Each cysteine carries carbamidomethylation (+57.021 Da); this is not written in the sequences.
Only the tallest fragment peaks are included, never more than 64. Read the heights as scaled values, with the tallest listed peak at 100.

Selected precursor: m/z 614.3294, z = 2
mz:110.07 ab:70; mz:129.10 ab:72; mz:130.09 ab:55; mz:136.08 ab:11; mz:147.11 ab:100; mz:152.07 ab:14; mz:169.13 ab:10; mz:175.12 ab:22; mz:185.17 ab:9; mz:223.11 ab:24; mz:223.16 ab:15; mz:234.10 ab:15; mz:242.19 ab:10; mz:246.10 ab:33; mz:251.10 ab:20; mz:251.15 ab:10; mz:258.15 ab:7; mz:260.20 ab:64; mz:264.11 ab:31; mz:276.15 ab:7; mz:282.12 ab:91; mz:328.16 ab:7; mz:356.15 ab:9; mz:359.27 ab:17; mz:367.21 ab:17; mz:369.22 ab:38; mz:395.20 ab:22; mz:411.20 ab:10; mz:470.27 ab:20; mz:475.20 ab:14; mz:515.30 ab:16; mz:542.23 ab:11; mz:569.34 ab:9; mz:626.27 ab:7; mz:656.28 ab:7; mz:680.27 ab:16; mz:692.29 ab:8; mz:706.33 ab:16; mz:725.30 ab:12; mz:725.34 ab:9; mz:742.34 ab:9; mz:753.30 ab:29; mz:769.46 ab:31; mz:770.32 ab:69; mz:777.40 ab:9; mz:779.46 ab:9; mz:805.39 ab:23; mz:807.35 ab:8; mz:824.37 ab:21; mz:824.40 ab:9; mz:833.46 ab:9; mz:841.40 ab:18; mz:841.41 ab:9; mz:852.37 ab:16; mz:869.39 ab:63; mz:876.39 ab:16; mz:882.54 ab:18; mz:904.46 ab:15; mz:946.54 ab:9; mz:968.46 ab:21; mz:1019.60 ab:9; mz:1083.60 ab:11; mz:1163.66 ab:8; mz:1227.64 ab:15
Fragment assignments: y1 147.11, y2 260.20, y3 359.27, y7 833.46, y8 946.54, y9 1083.60, b3 282.12, b4 395.20, b5 542.23, b6 656.28, b7 770.32, b8 869.39, b9 968.46, y1-18 129.10, y1-17 130.09, y2-18 242.19, y7-64 769.46, y8-64 882.54, y9-64 1019.60, b3-18 264.11, b7-64 706.33, b7-17 753.30, b8-64 805.39, b8-17 852.37, b9-64 904.46, a4 367.21, a8 841.40, HI-28 internal 223.16, HI internal 251.15, NNV internal 328.16, M[Oxidation]NNV internal 475.20, imm. H 110.07
Putative peptide: GSHIM[Oxidation]NNVVIK 99%
Calculated mass: 1226.6441 Da
Precursor error: +0.1 ppm
Matched intensity: 69%
Backbone bonds with an ion: 9 of 10
Order taken from the database: G1-S2

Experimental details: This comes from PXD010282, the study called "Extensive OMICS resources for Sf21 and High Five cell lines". Species in the dataset: Spodoptera frugiperda and Trichoplusia ni. Conditions of this sample: strain: Sf21; material: cells; extract: tryptic peptides, high pH reversed-phase prefractionated; method: MaxQuant Andromeda peak list, HCD FTMS. The digesting enzyme was trypsin. Where isotope peaks gave a fragment's charge, it was converted to its singly charged m/z.